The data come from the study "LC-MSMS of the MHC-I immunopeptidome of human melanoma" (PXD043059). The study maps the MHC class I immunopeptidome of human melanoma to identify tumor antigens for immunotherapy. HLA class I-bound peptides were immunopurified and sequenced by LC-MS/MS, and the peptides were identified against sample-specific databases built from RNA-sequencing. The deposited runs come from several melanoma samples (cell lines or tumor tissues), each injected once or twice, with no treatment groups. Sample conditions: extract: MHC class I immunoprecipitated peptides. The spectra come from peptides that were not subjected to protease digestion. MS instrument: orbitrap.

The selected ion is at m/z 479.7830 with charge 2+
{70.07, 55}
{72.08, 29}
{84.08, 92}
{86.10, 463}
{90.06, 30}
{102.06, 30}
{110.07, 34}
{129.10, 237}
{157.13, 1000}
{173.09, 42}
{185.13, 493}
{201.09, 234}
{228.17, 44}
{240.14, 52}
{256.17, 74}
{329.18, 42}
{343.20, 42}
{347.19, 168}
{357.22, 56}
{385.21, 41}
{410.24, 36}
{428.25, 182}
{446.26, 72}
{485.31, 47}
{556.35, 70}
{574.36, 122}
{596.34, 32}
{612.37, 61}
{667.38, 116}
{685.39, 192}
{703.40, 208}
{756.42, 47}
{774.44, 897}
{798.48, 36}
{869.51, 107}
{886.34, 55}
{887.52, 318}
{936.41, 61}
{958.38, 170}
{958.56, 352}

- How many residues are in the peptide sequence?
  9 residues.

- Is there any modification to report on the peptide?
  None.

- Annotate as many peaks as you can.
  72.08  imm(V)
84.08  imm(K-NH3)
86.10  imm(L/I)
90.06  y1
102.06  imm(E)
157.13  a2
185.13  b2
201.09  y2-H2O
228.17  a3
256.17  b3
329.18  y3-H2O
343.20  y6-H2O++
347.19  y3
357.22  a4
385.21  b4
428.25  y4-H2O
446.26  y4
485.31  internal EKVK
556.35  y5-H2O
574.36  y5
612.37  b6
685.39  y6-H2O
703.40  y6
756.42  y7-H2O
774.44  y7
869.51  b8
887.52  y8
958.56  parent

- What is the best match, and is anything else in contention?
  1) ALAEKVKEA (0.99)

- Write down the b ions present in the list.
  b2, b3, b4, b6 and b8.

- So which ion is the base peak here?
  At m/z 157.13 the ion is a2, which denotes the first 2 residues (AL), charge 1+, minus CO.

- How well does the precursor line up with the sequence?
  Theory gives m/z 479.7820; the error is then +2.0 ppm.

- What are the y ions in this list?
  y1, y3, y4, y5, y6, y7 and y8.